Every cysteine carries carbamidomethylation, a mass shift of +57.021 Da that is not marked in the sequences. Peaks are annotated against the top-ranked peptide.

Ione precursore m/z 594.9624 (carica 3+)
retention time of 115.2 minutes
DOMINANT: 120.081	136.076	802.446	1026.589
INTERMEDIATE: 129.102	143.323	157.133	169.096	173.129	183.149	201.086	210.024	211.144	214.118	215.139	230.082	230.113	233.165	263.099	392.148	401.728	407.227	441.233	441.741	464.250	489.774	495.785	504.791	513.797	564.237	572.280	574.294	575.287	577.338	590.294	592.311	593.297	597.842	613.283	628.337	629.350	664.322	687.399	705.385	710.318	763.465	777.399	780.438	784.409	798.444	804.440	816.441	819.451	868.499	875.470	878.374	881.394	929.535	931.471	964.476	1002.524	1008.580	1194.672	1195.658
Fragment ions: y3 +PYK (407.227), y4 +G (464.250), y5 +Q (592.311), y6 +I (705.385), y7 +P (802.446), y7^2 (401.728), y8 +E (931.471), y9 +A (1002.524), b6 (710.318), y1-H2O (129.102), y5-NH3 (575.287), y12-H2O^2 (628.337), imm. F (120.081), imm. Y (136.076)
Suggested sequence: QM(+15.99)SFSLAAEPIQGPYK 0.99
PTMs: oxidation on M2
Chemical formula: C80H123N19O25S
Calculated mass: 1781.8658 Da
Precursor mass error: -0.3 ppm
Share of listed intensity explained: 33%
Cleavages seen: 8 of 15
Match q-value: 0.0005
Order not shown by the fragments: Q1-L6, P14-K16

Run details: Peptides were produced with trypsin as the protease. Fragmentation was carried out by HCD, with Orbitrap Fusion as the instrument.